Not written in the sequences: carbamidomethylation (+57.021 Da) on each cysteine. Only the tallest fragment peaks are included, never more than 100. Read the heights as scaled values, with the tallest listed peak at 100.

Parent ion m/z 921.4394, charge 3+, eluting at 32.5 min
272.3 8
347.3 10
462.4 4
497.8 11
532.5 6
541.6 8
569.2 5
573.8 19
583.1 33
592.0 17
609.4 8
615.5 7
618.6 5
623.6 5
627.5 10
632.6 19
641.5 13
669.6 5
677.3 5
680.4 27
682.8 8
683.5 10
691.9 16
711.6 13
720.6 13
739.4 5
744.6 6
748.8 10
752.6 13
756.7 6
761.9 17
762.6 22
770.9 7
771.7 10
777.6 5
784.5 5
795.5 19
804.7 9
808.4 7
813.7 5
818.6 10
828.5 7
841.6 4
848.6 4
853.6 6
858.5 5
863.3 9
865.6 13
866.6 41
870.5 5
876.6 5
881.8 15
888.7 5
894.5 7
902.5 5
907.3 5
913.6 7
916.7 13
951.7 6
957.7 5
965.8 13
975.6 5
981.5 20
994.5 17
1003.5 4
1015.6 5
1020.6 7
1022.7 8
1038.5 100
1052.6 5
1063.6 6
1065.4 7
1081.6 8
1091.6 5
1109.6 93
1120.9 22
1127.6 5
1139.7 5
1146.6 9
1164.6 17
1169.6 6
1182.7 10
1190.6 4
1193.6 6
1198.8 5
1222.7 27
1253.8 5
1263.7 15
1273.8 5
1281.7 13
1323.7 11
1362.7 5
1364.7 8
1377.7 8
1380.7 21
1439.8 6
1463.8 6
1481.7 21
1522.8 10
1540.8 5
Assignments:
1038.5	y10
1109.6	y11
866.6	y8
583.1	b10-H2O++
680.4	y6
1222.7	y12
1481.7	y15
1380.7	y14
981.5	y9
795.5	y7
761.9	b14-H2O++ or b22-H2O+++
592.0	b10++
994.5	b8
1164.6	b10-H2O
691.9	b12++
1263.7	b11-H2O
752.6	b6
641.5	b11++
711.6	b13-H2O++
865.6	b7
1281.7	b11
720.6	b13++
497.8	b8++
1323.7	y13
1522.8	b14-H2O
1182.7	b10
347.3	y3
818.6	b15-H2O++
863.3	b16++
609.4	y5
1364.7	b12-H2O
1081.6	b9
770.9	b14++
1020.6	y10-H2O
615.5	b5
1063.6	b9-H2O
1439.8	b13
1463.8	y15-H2O
1091.6	y11-H2O
1362.7	y14-H2O
1253.8	a11
1540.8	b14
841.6	y17++
462.4	y4
Sequence: YSHVQHIESTVTGTLAGDADAFDATR
Estimated confidence: 0.99
Modified residues: none; Error: +0.7 ppm; Matched intensity: 64%; Bond coverage: 19 of 25; Neutral mass: 2761.296 Da; Stretches of unproven order: Y1-Q5, A24-R26

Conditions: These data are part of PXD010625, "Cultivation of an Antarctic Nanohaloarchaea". Protein digestion was performed with trypsin. Tandem mass spectra were obtained on Orbitrap Fusion Lumos. Fragment tolerance: 0.5 m/z.